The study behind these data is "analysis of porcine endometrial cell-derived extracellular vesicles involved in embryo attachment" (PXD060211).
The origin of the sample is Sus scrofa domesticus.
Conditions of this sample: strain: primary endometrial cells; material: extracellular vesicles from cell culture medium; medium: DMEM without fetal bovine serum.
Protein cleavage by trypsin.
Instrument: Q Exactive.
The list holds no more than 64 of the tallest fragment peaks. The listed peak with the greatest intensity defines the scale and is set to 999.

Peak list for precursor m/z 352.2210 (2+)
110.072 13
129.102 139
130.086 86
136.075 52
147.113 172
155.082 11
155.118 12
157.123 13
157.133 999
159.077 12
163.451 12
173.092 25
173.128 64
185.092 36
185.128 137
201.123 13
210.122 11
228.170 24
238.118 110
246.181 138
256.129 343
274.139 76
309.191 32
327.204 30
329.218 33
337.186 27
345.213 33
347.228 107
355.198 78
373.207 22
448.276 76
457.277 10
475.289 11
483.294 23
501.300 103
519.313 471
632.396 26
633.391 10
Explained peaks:
147.113 y1 +K
246.181 y2 +V
347.228 y3 +T
448.276 y4 +T
519.313 y5 +A
632.396 y6 +I
185.128 b2 +AI
129.102 y1-H2O
130.086 y1-NH3
329.218 y3-H2O
501.300 y5-H2O
157.133 a2
228.170 a3
155.082 internal AT-H2O
173.092 internal AT
173.128 internal TV-CO
201.123 internal TV
256.129 internal ATT-H2O
274.139 internal ATT
373.207 internal ATTV
Putative peptide: AIATTVK (confidence 99%)
Molecular formula: C31H58N8O10
Calculated monoisotopic mass: 702.4276 Da
Matched intensity: 85%
Protein: Tartrate-resistant acid phosphatase type 5 (ACP5, P09889)
Neutral mass: 702.427 Da
Order not fixed by the main ion series: none